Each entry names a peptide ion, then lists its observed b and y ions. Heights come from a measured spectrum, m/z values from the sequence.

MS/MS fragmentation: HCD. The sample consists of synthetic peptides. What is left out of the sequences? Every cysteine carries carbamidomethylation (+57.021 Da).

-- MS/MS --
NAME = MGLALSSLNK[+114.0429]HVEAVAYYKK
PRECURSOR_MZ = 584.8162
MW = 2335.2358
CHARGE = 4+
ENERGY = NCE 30
147.113,150 <y1>; 189.069,360 <b2>; 275.208,90 <y2>
301.171,30 <y4^2>; 302.153,220 <b3>; 336.689,40 <y5^2>
373.190,120 <b4>; 386.224,20 <y6^2>; 438.271,110 <y3>
486.274,60 <b5>; 521.947,20 <y12^3>; 535.798,30 <y9^2>
559.642,40 <y13^3>; 573.307,70 <b6>; 579.310,30 <b16^3>
588.653,70 <y14^3>; 601.334,180 <y4>; 604.327,70 <y10^2>
617.664,280 <y15^3>; 655.358,320 <y16^3>; 660.339,40 <b7>
672.372,290 <y5>; 679.037,240 <y17^3>; 683.369,30 <b12^2>
716.732,70 <y18^3>; 725.396,150 <y11^2>; 730.717,30 <b19^3>
735.739,200 <y19^3>; 771.440,80 <y6>; 773.423,30 <b8>
782.418,370 <y12^2>; 783.409,160 <b14^2>; 838.960,200 <y13^2>
842.477,130 <y7>; 882.476,410 <y14^2>; 925.992,999 <y15^2>
971.520,120 <y8>; 982.534,250 <y16^2>; 1018.052,200 <y17^2>
1070.588,70 <y9>; 1207.647,40 <y10>

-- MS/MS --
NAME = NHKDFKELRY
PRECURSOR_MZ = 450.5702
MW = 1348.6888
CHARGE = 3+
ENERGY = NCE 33
182.081,80 <y1>; 252.109,260 <b2>; 338.182,60 <y2>
354.706,130 <y5^2>; 380.204,20 <b3>; 385.701,20 <b6^2>
428.240,310 <y6^2>; 450.222,30 <b7^2>; 451.266,390 <y3>
485.753,20 <y7^2>; 495.231,230 <b4>; 549.801,150 <y8^2>
580.309,999 <y4>; 618.330,60 <y9^2>; 642.299,20 <b5>
708.404,190 <y5>; 855.472,60 <y6>; 970.499,60 <y7>

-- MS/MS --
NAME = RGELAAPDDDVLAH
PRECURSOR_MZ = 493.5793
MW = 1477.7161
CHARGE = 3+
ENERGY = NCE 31
156.077,370 <y1>; 227.114,190 <y2>; 264.150,30 <b5^2>
340.198,130 <y3>; 343.172,80 <b3>; 439.266,90 <y4>
441.204,909 <y8^2>; 456.257,280 <b4>; 476.722,40 <y9^2>
527.294,879 <b5>; 554.293,70 <y5>; 598.331,999 <b6>
669.320,160 <y6>; 784.347,230 <y7>; 810.410,10 <b8>
881.400,230 <y8>; 952.437,10 <y9>; 1040.464,20 <b10>

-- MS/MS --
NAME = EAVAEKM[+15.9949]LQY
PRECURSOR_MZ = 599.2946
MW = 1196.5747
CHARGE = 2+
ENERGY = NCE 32
182.081,599 <y1>; 201.087,999 <b2>; 300.155,230 <b3>
310.140,60 <y2>; 499.255,60 <y8^2>; 628.330,60 <b6>
698.354,150 <y5>; 775.365,110 <b7>; 827.397,190 <y6>
888.450,140 <b8>; 898.434,410 <y7>; 997.502,90 <y8>

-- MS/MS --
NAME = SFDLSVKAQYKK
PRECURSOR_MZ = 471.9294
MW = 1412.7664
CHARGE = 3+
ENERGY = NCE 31
147.113,250 <y1>; 235.108,220 <b2>; 275.208,50 <y2>
350.135,170 <b3>; 383.235,70 <y6^2>; 432.769,70 <y7^2>
438.271,40 <y3>; 476.285,340 <y8^2>; 532.827,330 <y9^2>
566.330,30 <y4>; 590.340,999 <y10^2>; 637.367,160 <y5>
663.874,140 <y11^2>; 765.462,140 <y6>; 864.530,40 <y7>
951.562,90 <y8>

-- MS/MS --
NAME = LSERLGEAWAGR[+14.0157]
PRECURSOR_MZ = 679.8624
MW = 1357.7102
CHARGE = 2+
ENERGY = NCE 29
189.135,579 <y1>; 201.123,80 <b2>; 246.156,70 <y2>
317.193,90 <y3>; 486.267,310 <b4>; 503.272,100 <y4>
515.283,999 <y9^2>; 574.310,699 <y5>; 579.804,80 <y10^2>
599.351,60 <b5>; 703.352,80 <y6>; 760.374,649 <y7>
785.415,619 <b7>; 856.452,320 <b8>; 873.458,749 <y8>
1042.532,350 <b9>; 1113.569,330 <b10>; 1170.590,709 <b11>

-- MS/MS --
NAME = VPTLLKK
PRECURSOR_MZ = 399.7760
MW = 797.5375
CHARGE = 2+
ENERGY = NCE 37
147.113,450 <y1>; 197.128,190 <b2>; 275.208,809 <y2>
298.176,40 <b3>; 301.715,20 <y5^2>; 350.242,669 <y6^2>
388.292,500 <y3>; 411.260,20 <b4>; 501.376,509 <y4>
602.424,999 <y5>; 699.476,390 <y6>

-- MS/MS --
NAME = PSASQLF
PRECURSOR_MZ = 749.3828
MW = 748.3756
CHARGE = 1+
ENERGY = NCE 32
166.086,579 <y1>; 185.092,470 <b2>; 256.129,889 <b3>
279.170,230 <y2>; 343.161,769 <b4>; 471.220,999 <b5>
584.304,789 <b6>

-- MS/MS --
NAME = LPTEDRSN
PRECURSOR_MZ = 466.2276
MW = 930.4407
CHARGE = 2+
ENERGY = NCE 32
211.144,120 <b2>; 376.194,50 <y3>; 409.686,859 <y7^2>
491.221,150 <y4>; 620.263,380 <y5>; 721.311,999 <y6>
818.364,380 <y7>

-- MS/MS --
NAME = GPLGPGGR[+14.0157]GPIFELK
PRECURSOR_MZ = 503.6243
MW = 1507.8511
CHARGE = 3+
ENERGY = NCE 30
147.113,110 <y1>; 155.081,380 <b2>; 260.197,190 <y2>
268.166,60 <b3>; 325.187,70 <b4>; 389.239,20 <y3>
536.308,30 <y4>; 544.317,20 <y10^2>; 592.843,450 <y11^2>
621.354,999 <y12^2>; 649.392,50 <y5>; 677.896,519 <y13^2>
706.399,30 <b8>; 803.466,10 <y7>

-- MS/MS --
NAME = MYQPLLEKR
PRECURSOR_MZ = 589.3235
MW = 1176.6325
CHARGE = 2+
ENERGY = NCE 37
175.119,190 <y1>; 295.111,100 <b2>; 303.214,220 <y2>
378.242,50 <y6^2>; 423.170,50 <b3>; 432.257,80 <y3>
545.341,100 <y4>; 658.425,100 <y5>; 755.477,999 <y6>
883.536,140 <y7>; 1046.599,50 <y8>